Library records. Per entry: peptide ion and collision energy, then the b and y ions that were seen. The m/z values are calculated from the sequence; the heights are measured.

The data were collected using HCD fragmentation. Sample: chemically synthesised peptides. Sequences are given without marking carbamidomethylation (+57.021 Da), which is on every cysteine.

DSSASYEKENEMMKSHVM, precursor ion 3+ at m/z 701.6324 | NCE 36
150.0583;467 (y1),
203.0663;999 (b2),
249.1267;498 (y2),
290.0983;303 (b3),
361.1354;149 (b4),
366.6802;63 (y6 2+),
386.1856;546 (y3),
432.2004;69 (y7 2+),
448.1674;121 (b5),
473.2177;531 (y4),
601.3126;468 (y5),
618.2645;62 (y10 2+),
682.3120;316 (y11 2+),
732.3531;385 (y6),
746.8333;166 (y12 2+),
828.3649;195 (y13 2+),
859.3558;114 (b15 2+),
863.3936;429 (y7),
871.8810;376 (y14 2+),
907.3995;207 (y15 2+),
950.9155;123 (y16 2+),
992.4362;100 (y8),
994.4315;55 (y17 2+),
997.4109;62 (b9),
1106.4791;176 (y9),
1235.5217;134 (y10)

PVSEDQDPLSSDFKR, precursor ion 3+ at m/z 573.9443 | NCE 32
175.1190;145 (y1),
197.1284;275 (b2),
225.6448;24 (y3 2+),
283.1583;17 (y4 2+),
284.1605;89 (b3),
303.2139;40 (y2),
326.6743;24 (y5 2+),
370.1903;119 (y6 2+),
413.2031;104 (b4),
426.7323;26 (y7 2+),
450.2823;175 (y3),
475.2587;504 (y8 2+),
528.2300;157 (b5),
532.7722;48 (y9 2+),
565.3093;112 (y4),
596.8015;24 (y10 2+),
652.3413;293 (y5),
654.3149;77 (y11 2+),
656.2886;77 (b6),
718.8362;44 (y12 2+),
739.3734;999 (y6),
762.3522;389 (y13 2+),
771.3156;713 (b7),
811.8865;72 (y14 2+),
852.4574;200 (y7),
949.5101;517 (y8),
981.4524;19 (b9),
1064.5371;86 (y9),
1307.6227;23 (y11)

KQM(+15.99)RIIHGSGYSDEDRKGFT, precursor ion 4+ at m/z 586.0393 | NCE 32
120.0655;999 (y1),
304.6794;554 (y5 2+),
337.1943;148 (b5 2+),
362.1928;490 (y6 2+),
393.7364;203 (b6 2+),
426.7141;851 (y7 2+),
462.2658;797 (b7 2+),
497.2454;154 (b13 3+),
519.2306;383 (y14 3+),
527.7437;208 (y9 2+),
534.2925;267 (b9 2+),
560.2973;160 (b4),
562.8033;277 (b10 2+),
644.3350;301 (b11 2+),
681.3021;181 (y12 2+),
692.3411;378 (b18 3+),
695.6655;289 (y18 3+),
709.8127;874 (y13 2+),
723.3784;225 (y6),
738.3516;782 (y19 3+),
741.3639;669 (b19 3+),
745.3644;610 (b13 2+),
778.3422;412 (y14 2+),
1054.4800;180 (y9)

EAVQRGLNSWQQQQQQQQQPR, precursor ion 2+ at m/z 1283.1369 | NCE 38
175.1190;326 (y1),
201.0870;195 (b2),
272.1717;999 (y2),
400.2303;190 (y3),
528.2889;163 (y4),
584.3151;474 (b5),
656.3475;424 (y5),
754.4206;115 (b7),
784.4060;403 (y6),
868.4636;295 (b8),
912.4646;407 (y7),
955.4955;162 (b9),
1040.5232;467 (y8),
1141.5748;171 (b10),
1168.5818;306 (y9),
1218.6156;667 (y20 2+),
1269.6334;140 (b11),
1296.6404;174 (y10)

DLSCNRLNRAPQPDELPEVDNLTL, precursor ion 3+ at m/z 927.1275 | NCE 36
132.1019;125 (y1),
229.1183;114 (b2),
233.1496;540 (y2),
565.2802;55 (b9 2+),
600.7988;36 (b10 2+),
713.3544;241 (b12 2+),
761.8808;43 (b13 2+),
819.3943;872 (b14 2+),
883.9156;999 (b15 2+),
900.4673;50 (y8),
940.4576;944 (b16 2+),
1053.5052;779 (b18 2+),
1103.0394;173 (b19 2+),
1160.5530;612 (b20 2+),
1217.5745;456 (b21 2+),
1274.1165;53 (b22 2+)

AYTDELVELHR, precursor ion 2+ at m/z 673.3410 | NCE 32
175.1190;333 (y1),
235.1077;555 (b2),
312.1779;271 (y2),
327.1901;10 (y5 2+),
336.1554;120 (b3),
383.7321;22 (y6 2+),
425.2619;360 (y3),
448.2534;41 (y7 2+),
451.1823;58 (b4),
505.7669;66 (y8 2+),
554.3045;774 (y4),
556.2908;229 (y9 2+),
580.2249;81 (b5),
637.8224;83 (y10 2+),
653.3729;999 (y5),
693.3090;47 (b6),
766.4570;718 (y6),
792.3774;19 (b7),
895.4996;503 (y7),
921.4200;17 (b8),
1010.5266;641 (y8),
1034.5040;8 (b9),
1111.5742;983 (y9),
1171.5630;8 (b10),
1274.6376;18 (y10)

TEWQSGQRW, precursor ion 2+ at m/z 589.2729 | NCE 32
205.0972;38 (y1),
231.0975;336 (b2),
361.1983;69 (y2),
381.1881;25 (y6 2+),
417.1768;56 (b3),
474.2278;50 (y7 2+),
489.2568;42 (y3),
545.2354;18 (b4),
546.2783;259 (y4),
633.3104;999 (y5),
761.3689;838 (y6),
947.4482;865 (y7),
973.4486;29 (b8),
1076.4908;38 (y8)